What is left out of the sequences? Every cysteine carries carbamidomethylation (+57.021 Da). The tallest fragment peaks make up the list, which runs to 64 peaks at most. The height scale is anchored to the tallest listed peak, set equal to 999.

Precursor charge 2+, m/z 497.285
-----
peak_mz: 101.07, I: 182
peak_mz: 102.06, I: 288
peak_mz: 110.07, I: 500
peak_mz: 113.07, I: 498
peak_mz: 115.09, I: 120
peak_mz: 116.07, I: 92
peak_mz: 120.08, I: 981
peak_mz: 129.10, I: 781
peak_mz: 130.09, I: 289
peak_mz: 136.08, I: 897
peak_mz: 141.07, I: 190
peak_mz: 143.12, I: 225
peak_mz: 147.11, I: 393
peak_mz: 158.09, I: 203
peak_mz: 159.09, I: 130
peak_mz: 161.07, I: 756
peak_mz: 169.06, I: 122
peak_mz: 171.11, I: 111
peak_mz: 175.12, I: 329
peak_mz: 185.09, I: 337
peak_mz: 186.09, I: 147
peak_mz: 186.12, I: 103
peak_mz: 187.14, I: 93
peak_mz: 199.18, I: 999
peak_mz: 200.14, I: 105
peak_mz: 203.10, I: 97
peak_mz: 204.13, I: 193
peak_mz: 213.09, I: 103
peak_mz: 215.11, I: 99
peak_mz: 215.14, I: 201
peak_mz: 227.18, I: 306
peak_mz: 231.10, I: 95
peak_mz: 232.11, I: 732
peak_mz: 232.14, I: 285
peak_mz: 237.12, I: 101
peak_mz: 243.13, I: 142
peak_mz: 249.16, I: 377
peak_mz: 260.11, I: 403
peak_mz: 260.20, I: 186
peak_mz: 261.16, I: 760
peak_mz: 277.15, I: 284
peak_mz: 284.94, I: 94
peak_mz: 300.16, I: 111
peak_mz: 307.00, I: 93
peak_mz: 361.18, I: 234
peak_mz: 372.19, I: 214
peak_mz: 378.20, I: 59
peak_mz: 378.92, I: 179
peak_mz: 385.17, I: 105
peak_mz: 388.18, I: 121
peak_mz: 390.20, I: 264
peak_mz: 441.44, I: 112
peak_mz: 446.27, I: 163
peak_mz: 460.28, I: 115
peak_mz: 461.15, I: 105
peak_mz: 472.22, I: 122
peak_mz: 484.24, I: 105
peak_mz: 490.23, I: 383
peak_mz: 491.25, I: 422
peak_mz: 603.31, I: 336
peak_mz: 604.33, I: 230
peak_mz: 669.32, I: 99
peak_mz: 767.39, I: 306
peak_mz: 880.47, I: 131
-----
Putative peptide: ILYLTQ[Deamidated]GGK (very strong)
Formula: C46H76N10O14
Share of listed intensity explained: 37%
Organism: Rattus norvegicus
Observed mass: 992.555 Da
Order not shown by the fragments: none
Peak labels: y1-18 (129.10); y1-17 (130.09); immonium Y (136.08); y1 (147.11); y2-18 (186.12); a2 (199.18); y2 (204.13); b2 (227.18); y5-18^2+ (237.12); y3 (261.16); y4-18 (372.19); int YLT (378.20); y4 (390.20); y5 (491.25); y6 (604.33); y7 (767.39); y8 (880.47)

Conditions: Source species: Rattus norvegicus. Sample details: method: nanoLC-MS/MS, data-dependent acquisition, label-free. Protease: trypsin.